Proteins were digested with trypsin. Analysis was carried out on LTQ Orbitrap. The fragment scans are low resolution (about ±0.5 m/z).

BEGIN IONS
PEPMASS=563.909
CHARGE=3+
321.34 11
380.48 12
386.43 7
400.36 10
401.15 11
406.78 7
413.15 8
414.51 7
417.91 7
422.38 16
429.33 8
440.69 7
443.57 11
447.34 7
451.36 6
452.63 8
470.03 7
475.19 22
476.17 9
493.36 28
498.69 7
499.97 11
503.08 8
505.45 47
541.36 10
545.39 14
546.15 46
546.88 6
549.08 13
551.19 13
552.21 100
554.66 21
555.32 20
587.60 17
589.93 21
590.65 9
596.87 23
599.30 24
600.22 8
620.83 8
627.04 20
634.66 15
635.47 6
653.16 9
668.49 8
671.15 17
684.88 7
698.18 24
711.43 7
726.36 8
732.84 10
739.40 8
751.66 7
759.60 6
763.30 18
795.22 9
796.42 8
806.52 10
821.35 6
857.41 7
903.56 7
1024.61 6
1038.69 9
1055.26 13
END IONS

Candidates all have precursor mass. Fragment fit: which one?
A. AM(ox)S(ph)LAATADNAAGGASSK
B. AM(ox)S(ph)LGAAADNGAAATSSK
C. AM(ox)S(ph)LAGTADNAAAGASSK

Candidate B: AM(ox)S(ph)LGAAADNGAAATSSK.

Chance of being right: 0.99
Peak identities:
546.15,y6-H2O
493.36,y5
599.30,b13^2+
698.18,b7
475.19,y5-H2O
554.66,b12-H2O^2+
627.04,b6
763.30,b17-H2O^2+
671.15,b8-H3PO4
422.38,y4
634.66,b14^2+
1055.26,b11
401.15,b4-H3PO4
499.97,b10^2+
321.34,y3
806.52,y9
653.16,y15^2+
476.17,y5-H2O isotope